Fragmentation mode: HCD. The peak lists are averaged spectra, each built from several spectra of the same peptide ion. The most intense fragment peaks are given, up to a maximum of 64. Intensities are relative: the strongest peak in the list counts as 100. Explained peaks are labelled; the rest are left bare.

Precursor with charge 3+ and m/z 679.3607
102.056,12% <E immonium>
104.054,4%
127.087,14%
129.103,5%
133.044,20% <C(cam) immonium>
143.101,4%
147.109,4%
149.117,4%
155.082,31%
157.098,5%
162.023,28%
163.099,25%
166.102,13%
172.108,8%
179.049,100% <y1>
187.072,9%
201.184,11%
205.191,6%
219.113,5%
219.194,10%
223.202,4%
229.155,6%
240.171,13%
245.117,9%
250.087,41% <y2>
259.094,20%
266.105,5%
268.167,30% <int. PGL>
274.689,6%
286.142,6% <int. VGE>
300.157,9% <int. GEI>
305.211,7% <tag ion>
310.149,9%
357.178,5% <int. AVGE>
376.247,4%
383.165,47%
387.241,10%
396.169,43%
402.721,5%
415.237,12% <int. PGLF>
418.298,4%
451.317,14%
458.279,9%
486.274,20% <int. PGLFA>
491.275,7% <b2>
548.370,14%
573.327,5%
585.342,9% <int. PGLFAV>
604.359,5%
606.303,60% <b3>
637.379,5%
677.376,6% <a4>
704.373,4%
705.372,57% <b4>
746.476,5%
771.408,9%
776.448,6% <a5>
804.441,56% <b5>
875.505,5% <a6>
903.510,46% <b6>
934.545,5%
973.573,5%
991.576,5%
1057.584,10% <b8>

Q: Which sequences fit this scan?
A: [+304.2054]-GEDVVVPGLFAVGEIAC[+57.0215] [0.99]

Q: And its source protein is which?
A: Succinate dehydrogenase flavoprotein subunit (sdhA, P0AC41), residues 375 to 391.

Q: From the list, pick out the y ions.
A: y1 and y2.